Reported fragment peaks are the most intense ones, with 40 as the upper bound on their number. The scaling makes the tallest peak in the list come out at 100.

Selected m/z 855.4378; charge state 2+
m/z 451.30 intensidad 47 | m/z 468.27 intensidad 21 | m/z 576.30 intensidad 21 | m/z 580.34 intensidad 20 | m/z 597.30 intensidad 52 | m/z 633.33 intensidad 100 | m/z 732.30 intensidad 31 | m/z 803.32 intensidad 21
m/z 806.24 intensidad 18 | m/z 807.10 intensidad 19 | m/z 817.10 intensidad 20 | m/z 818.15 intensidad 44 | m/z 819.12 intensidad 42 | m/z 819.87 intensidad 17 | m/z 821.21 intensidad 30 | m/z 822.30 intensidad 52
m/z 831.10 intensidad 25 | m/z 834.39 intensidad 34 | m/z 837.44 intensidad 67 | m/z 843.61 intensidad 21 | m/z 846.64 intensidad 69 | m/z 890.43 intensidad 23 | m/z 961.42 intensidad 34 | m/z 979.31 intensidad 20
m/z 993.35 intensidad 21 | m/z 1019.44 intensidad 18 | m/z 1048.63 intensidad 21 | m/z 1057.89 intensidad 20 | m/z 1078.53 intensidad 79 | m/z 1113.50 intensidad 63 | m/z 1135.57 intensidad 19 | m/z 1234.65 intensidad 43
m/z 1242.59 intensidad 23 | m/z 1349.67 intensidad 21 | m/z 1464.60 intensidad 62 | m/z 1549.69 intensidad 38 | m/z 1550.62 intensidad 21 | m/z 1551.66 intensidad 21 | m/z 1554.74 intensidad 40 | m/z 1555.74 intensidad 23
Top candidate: [TMTpro]-YEPQLLADDDAR
Conf.: 0.99
Calculated mass: 1708.8593 Da
Share of listed intensity explained: 31%
From protein: Protein C1orf43 (C1orf43, Q9BWL3)
Position in protein: 74-85
Order not fixed by the main ion series: P3-Q4, A7-D8, A11-R12
Fragment assignments:
- b1, 468.27
- b2, 597.30
- b4, 822.30
- precursor-H2O++, 846.64
- b6, 1048.63
- y10, 1113.50
- b8, 1234.65
- y11, 1242.59
- b9, 1349.67
- b10, 1464.60

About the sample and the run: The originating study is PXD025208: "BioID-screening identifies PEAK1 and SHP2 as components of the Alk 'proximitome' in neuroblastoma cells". Material from Homo sapiens was analysed. Conditions of this sample: strain: neuroblastoma cell line expressing inducible ALK-BirA*; material: cells; extract: streptavidin pull-down of biotinylated proteins. Proteins were cut into peptides with trypsin. Acquisition details: instrument Orbitrap Fusion Lumos, fragmentation CID. Low-resolution MS/MS; allow 0.5 m/z on fragment masses.